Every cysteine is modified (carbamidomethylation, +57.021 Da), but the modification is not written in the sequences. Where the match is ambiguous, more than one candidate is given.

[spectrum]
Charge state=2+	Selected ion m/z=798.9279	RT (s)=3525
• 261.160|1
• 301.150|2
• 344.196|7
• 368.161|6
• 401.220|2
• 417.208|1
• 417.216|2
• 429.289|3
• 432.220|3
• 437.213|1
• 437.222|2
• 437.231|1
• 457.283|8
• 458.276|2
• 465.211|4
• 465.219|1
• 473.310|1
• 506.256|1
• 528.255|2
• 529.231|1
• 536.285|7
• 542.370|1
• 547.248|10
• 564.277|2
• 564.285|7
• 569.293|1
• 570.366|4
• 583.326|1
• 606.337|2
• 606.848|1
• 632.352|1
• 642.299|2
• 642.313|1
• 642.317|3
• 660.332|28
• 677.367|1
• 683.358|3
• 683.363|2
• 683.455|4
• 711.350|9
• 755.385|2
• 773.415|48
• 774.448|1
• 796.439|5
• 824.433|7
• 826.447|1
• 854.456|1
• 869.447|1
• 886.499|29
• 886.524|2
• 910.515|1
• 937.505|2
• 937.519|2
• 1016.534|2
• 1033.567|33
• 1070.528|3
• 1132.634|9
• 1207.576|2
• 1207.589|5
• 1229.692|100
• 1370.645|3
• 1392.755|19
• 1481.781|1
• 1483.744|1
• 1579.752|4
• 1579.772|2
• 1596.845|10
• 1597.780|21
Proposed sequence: FGYPVFIILDNNGK (99%)
PTMs: none; Formula: C77H113N17O20; Mass error: +4.0 ppm; Intensity explained: 81%; Bonds covered: 9 of 13; Neutral mass: 1595.841 Da; Order not shown by the fragments: F1-G2, N11-K14
Peak identities:
261.160	int(FI)
301.150	y3-NH3
344.196	int(PVF)
368.161	b3
417.216	int(GYPV)
432.220	y4
437.222	a4
457.283	int(PVFI)
465.211	b4
473.310	int(VFII)
529.231	y5-H2O
536.285	a5
547.248	y5
564.285	b5
570.366	int(PVFII)
606.337	y11-H2O(2+)
642.317	y6-H2O
660.332	y6
683.358	a6
711.350	b6
773.415	y7
796.439	a7
824.433	b7
886.499	y8
937.519	b8
1016.534	y9-NH3
1033.567	y9
1132.634	y10
1229.692	y11
1392.755	y12
1596.845	prec

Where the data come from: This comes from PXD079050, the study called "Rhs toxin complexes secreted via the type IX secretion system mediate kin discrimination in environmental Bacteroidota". Source organism: Chryseobacterium nematophagum. Sample conditions: material: culture supernatant (secreted proteins); time: overnight culture; extract: TCA precipitation. The enzyme used for digestion was trypsin. Spectra from timsTOF HT.